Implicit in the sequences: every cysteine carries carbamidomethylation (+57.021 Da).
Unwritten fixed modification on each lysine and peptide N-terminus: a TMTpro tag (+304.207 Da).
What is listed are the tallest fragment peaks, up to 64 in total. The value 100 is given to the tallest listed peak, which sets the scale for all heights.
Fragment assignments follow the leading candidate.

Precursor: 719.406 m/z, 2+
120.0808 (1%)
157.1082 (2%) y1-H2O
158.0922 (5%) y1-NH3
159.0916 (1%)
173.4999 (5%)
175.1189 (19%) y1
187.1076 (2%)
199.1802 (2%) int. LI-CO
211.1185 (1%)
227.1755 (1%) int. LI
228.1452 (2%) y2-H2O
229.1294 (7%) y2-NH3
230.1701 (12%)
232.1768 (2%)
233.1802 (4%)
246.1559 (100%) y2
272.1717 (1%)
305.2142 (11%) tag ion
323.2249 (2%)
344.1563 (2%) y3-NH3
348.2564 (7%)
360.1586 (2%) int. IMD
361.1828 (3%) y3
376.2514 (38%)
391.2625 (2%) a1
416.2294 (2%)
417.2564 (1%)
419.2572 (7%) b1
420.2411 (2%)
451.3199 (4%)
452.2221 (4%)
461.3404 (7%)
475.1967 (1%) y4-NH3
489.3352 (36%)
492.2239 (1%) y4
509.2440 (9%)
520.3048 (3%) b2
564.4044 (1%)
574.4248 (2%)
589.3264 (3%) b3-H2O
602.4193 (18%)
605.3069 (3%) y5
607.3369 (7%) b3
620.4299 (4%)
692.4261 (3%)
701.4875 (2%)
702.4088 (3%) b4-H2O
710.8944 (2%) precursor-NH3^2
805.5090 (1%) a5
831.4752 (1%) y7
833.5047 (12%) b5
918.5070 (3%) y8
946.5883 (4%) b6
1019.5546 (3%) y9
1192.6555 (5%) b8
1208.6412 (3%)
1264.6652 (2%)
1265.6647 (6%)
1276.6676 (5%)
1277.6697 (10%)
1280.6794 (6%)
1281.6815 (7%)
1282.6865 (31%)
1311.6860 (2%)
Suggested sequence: NTSLIIMDAR (99%)
Calculated monoisotopic mass: 1436.7982 Da
Share of listed intensity explained: 47%
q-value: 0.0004
Species: Rattus norvegicus
Residues the ladder does not order: none

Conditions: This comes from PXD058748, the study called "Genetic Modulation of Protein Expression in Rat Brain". Organism of origin: Rattus norvegicus. Proteins were proteolysed with trypsin. Acquisition: HCD on Orbitrap Fusion.